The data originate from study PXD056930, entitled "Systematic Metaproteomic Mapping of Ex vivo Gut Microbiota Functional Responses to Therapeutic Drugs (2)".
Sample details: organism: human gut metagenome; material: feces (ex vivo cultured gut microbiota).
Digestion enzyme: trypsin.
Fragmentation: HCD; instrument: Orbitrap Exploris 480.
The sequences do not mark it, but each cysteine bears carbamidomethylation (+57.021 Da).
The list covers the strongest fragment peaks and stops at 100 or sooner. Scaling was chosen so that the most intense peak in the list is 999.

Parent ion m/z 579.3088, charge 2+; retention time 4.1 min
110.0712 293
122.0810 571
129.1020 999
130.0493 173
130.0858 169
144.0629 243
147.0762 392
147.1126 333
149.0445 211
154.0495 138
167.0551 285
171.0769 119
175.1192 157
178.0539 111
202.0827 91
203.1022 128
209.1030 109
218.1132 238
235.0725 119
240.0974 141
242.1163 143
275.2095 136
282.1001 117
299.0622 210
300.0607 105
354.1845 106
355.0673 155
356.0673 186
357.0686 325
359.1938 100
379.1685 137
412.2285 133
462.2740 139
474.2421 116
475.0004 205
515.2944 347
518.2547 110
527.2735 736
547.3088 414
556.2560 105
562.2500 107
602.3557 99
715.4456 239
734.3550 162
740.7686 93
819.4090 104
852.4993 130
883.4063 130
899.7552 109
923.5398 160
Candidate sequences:
- SM[Oxidation]AHIQAGAKK: near certain, 99%
Molecular formula: C48H84N16O15S
Precursor error: +0.7 ppm
Explained intensity: 44%
Bond coverage: 6 of 10
Measured neutral mass: 1156.603 Da
Fragment annotation:
147.1126 → y1
275.2095 → y2
602.3557 → y6
715.4456 → y7
852.4993 → y8
923.5398 → y9
462.2740 → y9(2+)
235.0725 → b2
556.2560 → b5
883.4063 → b9
129.1020 → y1-H2O
130.0858 → y1-NH3
527.2735 → y10-NH3(2+)
171.0769 → b2-CH4SO
379.1685 → b4-CH4SO
819.4090 → b9-CH4SO
547.3088 → precursor-CH4SO(2+)
110.0712 → immonium H